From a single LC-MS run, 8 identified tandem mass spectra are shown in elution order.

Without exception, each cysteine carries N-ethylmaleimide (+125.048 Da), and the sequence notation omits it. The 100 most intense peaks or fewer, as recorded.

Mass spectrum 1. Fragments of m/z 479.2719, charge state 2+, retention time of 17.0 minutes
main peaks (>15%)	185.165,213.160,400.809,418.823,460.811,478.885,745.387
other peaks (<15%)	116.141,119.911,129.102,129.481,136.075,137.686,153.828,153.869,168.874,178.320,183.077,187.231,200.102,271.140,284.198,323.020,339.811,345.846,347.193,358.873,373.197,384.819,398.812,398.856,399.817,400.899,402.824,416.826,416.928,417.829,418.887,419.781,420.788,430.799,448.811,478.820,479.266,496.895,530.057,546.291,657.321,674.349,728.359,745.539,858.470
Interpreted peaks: y3 = 347.193 | y5 = 546.291 | y6 = 674.349 | y7 = 745.387 | y7++ = 373.197 | y8 = 858.470 | b2 = 213.160 | b3 = 284.198 | y1-H2O = 129.102 | y6-NH3 = 657.321 | y7-NH3 = 728.359 | a2 = 185.165 | AQA internal = 271.140
Suggested sequence: VLAQAQAEK, 99%

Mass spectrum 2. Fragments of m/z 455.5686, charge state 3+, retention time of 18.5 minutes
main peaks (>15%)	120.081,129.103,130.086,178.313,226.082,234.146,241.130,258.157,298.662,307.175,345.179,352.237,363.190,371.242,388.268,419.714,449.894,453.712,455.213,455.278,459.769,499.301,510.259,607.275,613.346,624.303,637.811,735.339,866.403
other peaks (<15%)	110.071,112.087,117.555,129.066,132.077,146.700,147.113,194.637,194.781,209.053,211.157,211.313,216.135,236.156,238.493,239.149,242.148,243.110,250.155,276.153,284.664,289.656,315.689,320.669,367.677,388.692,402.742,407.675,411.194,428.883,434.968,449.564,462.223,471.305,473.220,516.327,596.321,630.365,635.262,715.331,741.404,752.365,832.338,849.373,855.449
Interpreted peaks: y1 = 147.113 | y2 = 234.146 | y3 = 363.190 | y4 = 510.259 | y5 = 624.303 | y6 = 752.365 | y7 = 866.403 | b2 = 258.157 | b3 = 371.242 | b4 = 499.301 | b4++ = 250.155 | b5 = 613.346 | b5++ = 307.175 | b6 = 741.404 | b7 = 855.449 | y1-H2O = 129.103 | y1-NH3 = 130.086 | y2-H2O = 216.135 | y3-H2O = 345.179 | y5-NH3 = 607.275 | y6-NH3 = 735.339 | y6-H2O++ = 367.677 | y7-NH3 = 849.373 | b2-NH3 = 241.130 | b5-NH3 = 596.321 | b5-NH3++ = 298.662 | b7-NH3++ = 419.714 | a4 = 471.305 | parent-H2O+++ = 449.564 | parent-NH3+++ = 449.894 | QN internal = 243.110 | imm. R-NH3 = 112.087 | imm. F = 120.081
Suggested sequence: TRIQNQNFESK, 99%

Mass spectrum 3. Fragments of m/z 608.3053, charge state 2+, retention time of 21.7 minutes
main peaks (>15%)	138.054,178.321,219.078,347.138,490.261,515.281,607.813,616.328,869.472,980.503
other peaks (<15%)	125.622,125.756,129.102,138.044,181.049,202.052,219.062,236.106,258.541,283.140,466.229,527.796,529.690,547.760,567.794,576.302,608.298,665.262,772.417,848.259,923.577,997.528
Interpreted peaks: y5 = 515.281 | y6 = 616.328 | y8 = 772.417 | y9 = 869.472 | y10 = 997.528 | b2 = 219.078 | b3 = 347.138 | y1-H2O = 129.102 | y10-NH3 = 980.503 | y10-H2O++ = 490.261 | b3-CH4SO = 283.140 | parent-CH4SO++ = 576.302
Suggested sequence: AM(+15.99)QPGVTPAEAK, 90%

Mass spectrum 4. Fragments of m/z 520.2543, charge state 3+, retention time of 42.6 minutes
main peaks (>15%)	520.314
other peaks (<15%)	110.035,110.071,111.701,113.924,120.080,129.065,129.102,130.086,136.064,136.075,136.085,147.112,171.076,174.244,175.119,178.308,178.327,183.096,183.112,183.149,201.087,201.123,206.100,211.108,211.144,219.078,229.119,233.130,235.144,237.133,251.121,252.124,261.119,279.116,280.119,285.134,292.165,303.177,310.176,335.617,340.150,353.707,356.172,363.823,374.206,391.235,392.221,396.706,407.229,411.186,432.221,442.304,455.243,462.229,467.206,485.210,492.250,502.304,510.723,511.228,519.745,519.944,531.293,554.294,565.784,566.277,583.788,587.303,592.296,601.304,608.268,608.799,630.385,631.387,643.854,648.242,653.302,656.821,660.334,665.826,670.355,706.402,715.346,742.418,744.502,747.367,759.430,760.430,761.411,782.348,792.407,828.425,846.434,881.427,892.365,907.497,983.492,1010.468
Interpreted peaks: y1 = 175.119 | y2 = 303.177 | y3 = 432.221 | y4 = 531.293 | y5 = 660.334 | y6 = 747.367 | y7 = 846.434 | y8 = 983.492 | y8++ = 492.250 | y9++ = 565.784 | y10++ = 601.304 | y11++ = 665.826 | b2 = 229.119 | y7-H2O = 828.425 | y10-H2O++ = 592.296 | y11-H2O++ = 656.821 | b2-H2O = 211.108 | b3-H2O = 340.150 | b4-H2O = 411.186 | b9-H2O = 1010.468 | a2 = 201.123 | EA internal = 201.087 | HV internal = 237.133 | FH internal = 285.134 | AFH internal = 356.172 | AFHV internal = 455.243 | imm. H = 110.071 | imm. F = 120.080
Suggested sequence: EVEAFHVSEVEQR, 99%

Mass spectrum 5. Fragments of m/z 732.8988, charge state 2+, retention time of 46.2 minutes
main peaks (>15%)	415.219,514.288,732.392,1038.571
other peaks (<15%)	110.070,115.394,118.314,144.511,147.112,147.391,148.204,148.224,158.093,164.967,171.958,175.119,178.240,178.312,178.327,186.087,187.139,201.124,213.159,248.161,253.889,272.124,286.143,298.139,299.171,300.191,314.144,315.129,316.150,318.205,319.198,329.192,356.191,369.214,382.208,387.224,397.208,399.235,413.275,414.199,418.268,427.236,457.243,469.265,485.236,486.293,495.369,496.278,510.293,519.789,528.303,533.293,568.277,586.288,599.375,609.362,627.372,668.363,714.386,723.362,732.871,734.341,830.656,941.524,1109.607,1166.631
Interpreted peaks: y1 = 175.119 | y9++ = 387.224 | y11 = 941.524 | y12 = 1038.571 | y12++ = 519.789 | y13 = 1109.607 | y14 = 1166.631 | b2 = 186.087 | b3 = 299.171 | b4 = 356.191 | b5 = 427.236 | a2 = 158.093 | a5 = 399.235
Suggested sequence: NALGAPPATAAGAGLGR, 90%

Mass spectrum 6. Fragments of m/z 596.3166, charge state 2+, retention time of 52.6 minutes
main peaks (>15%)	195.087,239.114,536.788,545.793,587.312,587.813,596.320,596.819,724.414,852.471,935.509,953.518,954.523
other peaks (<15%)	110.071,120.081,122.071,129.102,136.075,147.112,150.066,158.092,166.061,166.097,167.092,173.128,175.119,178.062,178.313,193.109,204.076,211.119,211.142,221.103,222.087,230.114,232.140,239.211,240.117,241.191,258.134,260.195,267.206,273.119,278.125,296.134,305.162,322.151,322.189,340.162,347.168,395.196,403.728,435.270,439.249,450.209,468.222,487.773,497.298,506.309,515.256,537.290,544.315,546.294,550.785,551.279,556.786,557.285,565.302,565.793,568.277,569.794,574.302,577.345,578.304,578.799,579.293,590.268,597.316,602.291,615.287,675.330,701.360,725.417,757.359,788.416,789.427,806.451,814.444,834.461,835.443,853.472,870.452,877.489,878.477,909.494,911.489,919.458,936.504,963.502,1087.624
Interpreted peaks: y1 = 175.119 | y2 = 322.189 | y3 = 435.270 | y4 = 506.309 | y5 = 577.345 | y6 = 724.414 | y7 = 852.471 | y8 = 953.518 | y9++ = 545.793 | b2 = 239.114 | b3 = 340.162 | b4 = 468.222 | b5 = 615.287 | b7 = 757.359 | b8 = 870.452 | y1-NH3 = 158.092 | y2-NH3 = 305.162 | y7-NH3 = 835.443 | y8-H2O = 935.509 | y9-H2O++ = 536.788 | b2-H2O = 221.103 | b3-H2O = 322.151 | b4-H2O = 450.209 | a2 = 211.119 | parent-H2O++ = 587.312 | parent++ = 596.320 | TQ internal = 230.114 | QFA internal = 347.168 | imm. H = 110.071 | imm. F = 120.081 | b2 13C = 240.117 | y9-H2O++ 13C = 537.290 | y9++ 13C = 546.294 | parent-H2O++ 13C = 587.813 | parent++ 13C = 596.819 | parent++ 13C2 = 597.316 | y6 13C = 725.417 | y7 13C = 853.472 | y8-H2O 13C = 936.504 | y8 13C = 954.523
Suggested sequence: THTQFAALFR, 99%

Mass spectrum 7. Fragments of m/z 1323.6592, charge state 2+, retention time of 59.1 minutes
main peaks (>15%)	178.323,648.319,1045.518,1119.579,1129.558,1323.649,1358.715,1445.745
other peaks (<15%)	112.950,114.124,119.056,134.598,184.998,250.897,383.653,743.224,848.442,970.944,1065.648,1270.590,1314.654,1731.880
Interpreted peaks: y6 = 648.319 | y8 = 848.442 | y11 = 1119.579 | y14 = 1358.715 | y15 = 1445.745 | y19 = 1731.880 | y23++ = 1045.518 | y25++ = 1129.558 | b15-H2O = 1270.590 | parent-H2O++ = 1314.654 | parent++ = 1323.649
Suggested sequence: LSSTPAPSSSGSAASPAAGTLTVSIDDAK, 90%

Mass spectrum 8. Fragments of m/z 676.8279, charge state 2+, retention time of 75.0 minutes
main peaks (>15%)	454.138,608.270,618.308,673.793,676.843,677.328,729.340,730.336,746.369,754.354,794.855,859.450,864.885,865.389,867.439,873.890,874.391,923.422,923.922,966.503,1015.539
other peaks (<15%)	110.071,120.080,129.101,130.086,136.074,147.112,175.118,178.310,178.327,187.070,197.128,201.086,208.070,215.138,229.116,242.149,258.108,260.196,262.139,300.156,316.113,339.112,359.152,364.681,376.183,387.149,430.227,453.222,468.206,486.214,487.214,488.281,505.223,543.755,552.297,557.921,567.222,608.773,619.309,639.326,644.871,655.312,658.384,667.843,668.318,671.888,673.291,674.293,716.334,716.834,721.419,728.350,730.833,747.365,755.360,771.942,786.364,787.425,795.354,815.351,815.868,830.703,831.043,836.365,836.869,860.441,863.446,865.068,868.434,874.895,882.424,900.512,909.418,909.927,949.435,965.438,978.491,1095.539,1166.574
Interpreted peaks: y1 = 175.118 | y3 = 453.222 | y4 = 552.297 | y5 = 639.326 | y6 = 754.354 | y7 = 867.439 | y8 = 966.503 | y9 = 1095.539 | y10 = 1166.574 | b2 = 187.070 | b3 = 258.108 | b4 = 387.149 | b5 = 486.214 | b5-H2O = 468.206 | b9-H2O = 882.424 | a4 = 359.152 | parent-NH3++ = 668.318 | AEV internal = 300.156 | DAE internal = 316.113 | imm. F = 120.080 | y6 13C = 755.360
Suggested sequence: ADAEVLDSVMFR, 99%

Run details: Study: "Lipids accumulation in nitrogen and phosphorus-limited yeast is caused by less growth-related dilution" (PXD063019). Species listed for the study: Yarrowia lipolytica and Rhodotorula toruloides. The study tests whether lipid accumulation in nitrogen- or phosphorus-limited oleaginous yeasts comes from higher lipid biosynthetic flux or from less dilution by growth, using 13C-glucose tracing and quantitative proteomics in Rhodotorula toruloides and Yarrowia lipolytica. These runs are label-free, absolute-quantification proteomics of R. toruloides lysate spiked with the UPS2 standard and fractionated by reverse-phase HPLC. The sample: strain: IFO0880; material: cells; method: label-free data-dependent acquisition, Orbitrap Fusion Lumos. Digestion enzyme: trypsin. Precursor fragmentation: HCD.